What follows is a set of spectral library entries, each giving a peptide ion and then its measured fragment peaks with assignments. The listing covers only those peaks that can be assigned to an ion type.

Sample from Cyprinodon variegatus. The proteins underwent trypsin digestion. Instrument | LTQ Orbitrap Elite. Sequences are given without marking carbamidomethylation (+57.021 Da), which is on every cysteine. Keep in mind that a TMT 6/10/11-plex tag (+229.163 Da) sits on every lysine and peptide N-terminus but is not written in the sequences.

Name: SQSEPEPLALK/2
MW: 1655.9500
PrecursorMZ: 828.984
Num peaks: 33
230.170 100 whole tag
282.181 20 internal-PLA
289.207 13 a1
317.202 26 b1
324.156 5 internal-PEP
376.276 50 y1
395.265 4 internal-PLAL
417.266 18 a2
437.240 6 internal-PEPL
489.360 27 y2
504.297 18 a3
508.274 5 internal-PEPLA
514.283 6 b3-H2O
532.293 28 b3
560.397 30 y3
621.361 3 internal-PEPLAL
633.340 47 a4
643.327 6 b4-H2O
661.335 59 b4
673.480 5 y4
758.390 11 b5
770.532 62 y5
859.436 24 a6
881.566 3 y6-H2O
887.432 43 b6
899.572 4 y6
984.475 3 b7
996.628 30 y7
1069.573 9 a8
1097.570 10 b8
1168.601 13 b9
1212.699 4 y9
1656.957 30 p
Confidence: almost certain, 99%

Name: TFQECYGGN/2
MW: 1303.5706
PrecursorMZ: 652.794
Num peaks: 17
102.055 11 immonium E
133.043 37 immonium C(cam)
133.061 65 y1
136.076 100 immonium Y
173.056 33 y2-NH3
190.082 20 y2
230.077 10 y3-NH3
230.170 69 whole tag
303.223 14 a1
331.218 61 b1
450.290 20 a2
478.287 72 b2
606.344 76 b3
707.395 53 a4
735.387 80 b4
867.420 51 a5
895.419 47 b5
Confidence: almost certain, 99%